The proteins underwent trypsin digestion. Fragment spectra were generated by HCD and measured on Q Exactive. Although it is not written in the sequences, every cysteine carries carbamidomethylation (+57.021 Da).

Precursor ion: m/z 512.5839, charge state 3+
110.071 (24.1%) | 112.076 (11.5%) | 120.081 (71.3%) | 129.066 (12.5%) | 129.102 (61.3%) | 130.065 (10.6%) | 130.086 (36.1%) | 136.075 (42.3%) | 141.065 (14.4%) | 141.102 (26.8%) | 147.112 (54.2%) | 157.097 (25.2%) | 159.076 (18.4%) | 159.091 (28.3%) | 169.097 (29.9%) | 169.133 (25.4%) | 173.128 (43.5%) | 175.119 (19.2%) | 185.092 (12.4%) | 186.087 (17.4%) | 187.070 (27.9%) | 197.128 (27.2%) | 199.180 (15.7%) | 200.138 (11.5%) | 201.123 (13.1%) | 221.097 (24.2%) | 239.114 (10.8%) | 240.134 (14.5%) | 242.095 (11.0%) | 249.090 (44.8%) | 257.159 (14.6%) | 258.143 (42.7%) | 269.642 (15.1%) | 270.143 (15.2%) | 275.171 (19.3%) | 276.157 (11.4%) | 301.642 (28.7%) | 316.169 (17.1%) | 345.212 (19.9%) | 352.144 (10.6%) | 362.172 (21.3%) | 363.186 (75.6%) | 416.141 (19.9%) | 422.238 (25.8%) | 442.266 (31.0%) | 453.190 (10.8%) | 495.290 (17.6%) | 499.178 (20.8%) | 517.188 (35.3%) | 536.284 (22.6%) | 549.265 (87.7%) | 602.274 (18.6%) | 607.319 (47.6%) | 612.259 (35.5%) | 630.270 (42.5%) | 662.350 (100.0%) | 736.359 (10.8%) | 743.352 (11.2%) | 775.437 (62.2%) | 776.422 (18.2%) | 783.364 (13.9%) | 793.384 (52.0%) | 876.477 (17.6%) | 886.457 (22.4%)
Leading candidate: M[+15.9949]MHTLLGEANFQK
Certainty: 50%
Other contenders: MM[+15.9949]HTLLGEANFQK, 45%
Neutral mass: 1534.730 Da
Interpreted peaks (best match): 110.071 (Imm-H), 120.081 (Imm-F), 129.102 (y1-H2O), 130.086 (y1-NH3), 147.112 (y1), 257.159 (y2-H2O), 258.143 (y2-NH3), 275.171 (y2), 352.144 (b3-CH4SO), 416.141 (b3), 422.238 (y3), 453.190 (b4-CH4SO), 499.178 (b4-H2O), 517.188 (b4), 536.284 (y4), 602.274 (a5), 607.319 (y5), 612.259 (b5-H2O), 630.270 (b5), 736.359 (y6), 743.352 (b6), 793.384 (y7)